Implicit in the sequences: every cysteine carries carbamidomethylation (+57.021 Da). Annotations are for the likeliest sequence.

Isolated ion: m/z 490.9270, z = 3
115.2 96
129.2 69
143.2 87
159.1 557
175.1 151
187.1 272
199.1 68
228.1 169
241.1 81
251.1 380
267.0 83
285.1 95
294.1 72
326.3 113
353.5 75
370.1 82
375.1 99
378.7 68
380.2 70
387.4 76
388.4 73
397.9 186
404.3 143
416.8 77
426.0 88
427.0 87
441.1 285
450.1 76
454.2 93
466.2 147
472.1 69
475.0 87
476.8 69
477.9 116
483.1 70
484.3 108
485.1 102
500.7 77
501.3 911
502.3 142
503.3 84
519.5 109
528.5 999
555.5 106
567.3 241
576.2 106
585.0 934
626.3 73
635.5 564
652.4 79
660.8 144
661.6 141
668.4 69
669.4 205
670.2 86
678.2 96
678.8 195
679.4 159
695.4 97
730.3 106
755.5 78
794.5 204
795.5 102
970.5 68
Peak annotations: 175.1 is y1 | 404.3 is y3 | 501.3 is y4 | 251.1 is y4²⁺ | 669.4 is y6 | 477.9 is y8²⁺ | 528.5 is y9²⁺ | 635.5 is y11²⁺ | 678.8 is y12²⁺ | 472.1 is y13³⁺ | 115.2 is b2 | 450.1 is b9²⁺ | 970.5 is b10 | 484.3 is y4-NH3 | 652.4 is y6-NH3 | 519.5 is y9-H2O²⁺ | 476.8 is b10-H2O²⁺ | 285.1 is b4-H2O or y2-H2O | 585.0 is y10²⁺ or b12²⁺ | 502.3 is y4+i
Assignment: GGSTLTREPAPTQR
Estimated confidence: firm, 99%
Chemical formula: C60H103N21O22; Monoisotopic mass: 1469.7587 Da; Mass error: +0.4 ppm; Explained intensity: 51%; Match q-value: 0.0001; Residues the ladder does not order: T4-L5, R7-E8, T12-Q13

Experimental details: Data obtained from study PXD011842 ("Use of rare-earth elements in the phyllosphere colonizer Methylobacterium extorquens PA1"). The biological material was derived from Methylorubrum extorquens PA1. Sample details: strain: PA1; material: bacterial cells; setting: in planta (Arabidopsis thaliana phyllosphere). The sample was digested using trypsin. Fragmentation was carried out by HCD, with Orbitrap Fusion as the instrument. Fragment m/z values are accurate only to about 0.5.